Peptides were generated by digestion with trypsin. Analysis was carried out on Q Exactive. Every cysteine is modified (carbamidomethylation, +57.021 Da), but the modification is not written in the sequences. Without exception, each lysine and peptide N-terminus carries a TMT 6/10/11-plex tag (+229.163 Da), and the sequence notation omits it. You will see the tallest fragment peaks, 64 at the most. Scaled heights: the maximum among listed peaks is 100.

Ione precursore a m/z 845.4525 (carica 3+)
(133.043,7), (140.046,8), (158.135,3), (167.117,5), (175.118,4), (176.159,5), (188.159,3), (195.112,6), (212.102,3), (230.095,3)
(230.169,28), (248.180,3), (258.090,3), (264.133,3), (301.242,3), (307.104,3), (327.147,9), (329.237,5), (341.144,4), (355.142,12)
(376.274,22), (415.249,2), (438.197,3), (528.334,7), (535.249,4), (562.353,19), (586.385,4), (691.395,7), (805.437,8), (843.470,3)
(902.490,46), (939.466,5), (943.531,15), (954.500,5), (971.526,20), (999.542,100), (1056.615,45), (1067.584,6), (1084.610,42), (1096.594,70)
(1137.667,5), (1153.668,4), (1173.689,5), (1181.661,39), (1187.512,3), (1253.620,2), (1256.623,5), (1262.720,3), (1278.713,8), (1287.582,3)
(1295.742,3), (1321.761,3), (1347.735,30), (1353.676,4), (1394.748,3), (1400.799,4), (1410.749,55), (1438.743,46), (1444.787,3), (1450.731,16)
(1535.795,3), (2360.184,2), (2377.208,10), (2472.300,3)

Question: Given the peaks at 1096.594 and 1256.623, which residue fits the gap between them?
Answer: The peaks are 160.029 apart, matching cysteine (C) with carbamidomethylation with residue mass 160.031.

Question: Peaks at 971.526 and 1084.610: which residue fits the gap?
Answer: Gap 113.084: leucine or isoleucine (L/I), residue mass 113.084.

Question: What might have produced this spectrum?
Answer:
  VTRPCQLPPCPPPNEWK	confident

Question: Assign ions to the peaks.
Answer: imm C(cam) = 133.043, PP-CO internal = 167.117, PP internal = 195.112, PN internal = 212.102, PC-CO internal = 230.095, whole tag = 230.169, PC internal = 258.090, a_1 = 301.242, b_1 = 329.237, PNE internal = 341.144, PPC internal = 355.142, y_1 = 376.274, PPNE internal = 438.197, PPPNE internal = 535.249, y_2 = 562.353, b_3 = 586.385, y_3 = 691.395, y_4 = 805.437, b_5 = 843.470, y_5 = 902.490, a_6 = 943.531, b_6-NH3 = 954.500, b_6 = 971.526, y_6 = 999.542, a_7 = 1056.615, b_7-NH3 = 1067.584, b_7 = 1084.610, y_7 = 1096.594, a_8 = 1153.668, b_8 = 1181.661, y_8 = 1256.623, b_9 = 1278.713, y_9 = 1353.676, a_10 = 1410.749, b_10 = 1438.743, y_10 = 1450.731, b_11 = 1535.795

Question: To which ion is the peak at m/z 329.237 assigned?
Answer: The peak at m/z 329.237 is assigned to b_1, which represents the first residue (V), charge 1+.

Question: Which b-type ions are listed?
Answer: b1, b3, b5, b6, b7, b8, b9, b10 and b11.

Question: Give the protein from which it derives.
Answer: PLAC domain-containing protein (NEMVEDRAFT_v1g139926, A7T053), residues 302 to 318; number of other genes with the same peptide: 1.